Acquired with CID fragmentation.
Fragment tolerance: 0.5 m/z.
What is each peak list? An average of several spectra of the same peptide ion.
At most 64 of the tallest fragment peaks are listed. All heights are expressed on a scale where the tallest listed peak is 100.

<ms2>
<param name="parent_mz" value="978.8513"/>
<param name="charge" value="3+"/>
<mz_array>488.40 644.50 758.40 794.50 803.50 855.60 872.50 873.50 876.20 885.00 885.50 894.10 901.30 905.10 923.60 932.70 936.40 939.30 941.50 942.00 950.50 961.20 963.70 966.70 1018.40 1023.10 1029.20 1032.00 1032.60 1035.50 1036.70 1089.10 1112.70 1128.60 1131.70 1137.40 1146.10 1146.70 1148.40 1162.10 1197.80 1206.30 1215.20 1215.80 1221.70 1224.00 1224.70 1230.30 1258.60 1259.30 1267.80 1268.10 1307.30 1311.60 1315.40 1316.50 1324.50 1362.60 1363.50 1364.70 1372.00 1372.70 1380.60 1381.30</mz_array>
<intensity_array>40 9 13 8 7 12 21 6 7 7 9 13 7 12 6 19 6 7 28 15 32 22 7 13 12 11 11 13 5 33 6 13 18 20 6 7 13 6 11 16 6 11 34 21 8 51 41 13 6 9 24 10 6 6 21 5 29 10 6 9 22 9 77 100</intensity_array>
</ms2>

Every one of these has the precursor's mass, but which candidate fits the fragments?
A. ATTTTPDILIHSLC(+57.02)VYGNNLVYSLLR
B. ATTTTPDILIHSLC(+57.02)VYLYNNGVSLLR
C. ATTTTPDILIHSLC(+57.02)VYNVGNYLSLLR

ATTTTPDILIHSLC(+57.02)VYLYNNGVSLLR (B). Per candidate, the matched b and y ions number 13 for A, 20 for B and 14 for C.

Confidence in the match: very high
Ions assigned:
488.40,y4
644.50,y6
758.40,y7
872.50,y8
1035.50,y9
1148.40,y10
1311.60,y11
1230.30,y21^2
1364.70,b13
894.10,b16^2
950.50,b17^2
1032.00,b18^2
1089.10,b19^2
1146.10,b20^2
1224.00,b22^2
1267.80,b23^2
1324.50,b24^2
1380.60,b25^2
1131.70,y10-17
803.50,b15-18^2
885.00,b16-18^2
941.50,b17-18^2
1023.10,b18-18^2
1215.20,b22-18^2
1258.60,b23-18^2
1315.40,b24-18^2
873.50,y8 isotope
1036.70,y9 isotope